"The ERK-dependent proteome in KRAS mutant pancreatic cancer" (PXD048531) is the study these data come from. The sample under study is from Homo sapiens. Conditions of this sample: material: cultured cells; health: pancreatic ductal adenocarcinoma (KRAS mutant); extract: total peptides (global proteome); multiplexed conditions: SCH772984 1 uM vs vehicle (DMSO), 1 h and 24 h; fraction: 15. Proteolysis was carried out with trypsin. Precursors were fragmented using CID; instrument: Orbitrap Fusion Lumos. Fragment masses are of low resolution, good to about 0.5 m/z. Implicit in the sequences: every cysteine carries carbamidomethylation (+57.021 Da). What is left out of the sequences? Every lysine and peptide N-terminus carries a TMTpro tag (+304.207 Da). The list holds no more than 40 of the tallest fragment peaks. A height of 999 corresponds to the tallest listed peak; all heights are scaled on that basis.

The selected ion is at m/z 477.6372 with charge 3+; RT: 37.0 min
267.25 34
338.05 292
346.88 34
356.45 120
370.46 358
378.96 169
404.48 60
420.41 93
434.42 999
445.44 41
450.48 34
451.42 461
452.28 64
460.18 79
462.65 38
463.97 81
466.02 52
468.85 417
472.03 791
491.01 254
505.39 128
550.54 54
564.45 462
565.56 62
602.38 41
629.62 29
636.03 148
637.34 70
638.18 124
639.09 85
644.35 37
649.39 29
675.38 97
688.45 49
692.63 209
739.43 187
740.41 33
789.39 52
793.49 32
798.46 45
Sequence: ISHPQIK
ID confidence: 0.95
Mods: only the fixed ones; Chemical formula: C53[13C]14H113N13[15N]4O16; Theoretical neutral mass: 1429.8902 Da; Share of listed intensity explained: 66%; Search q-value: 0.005; Measured neutral mass: 1429.890 Da; Residues the ladder does not order: I1-S2, H3-P4
Annotated peaks: 434.42 b5^2; 472.03 parent-H2O^3; 564.45 y2; 451.42 y1; 370.46 b4^2; 491.01 b6^2; 692.63 y3; 739.43 b4; 505.39 b2; 675.38 y3-NH3; 463.97 y5^2; 452.28 y1+i; 565.56 y2+i; 346.88 y3^2; 740.41 b4+i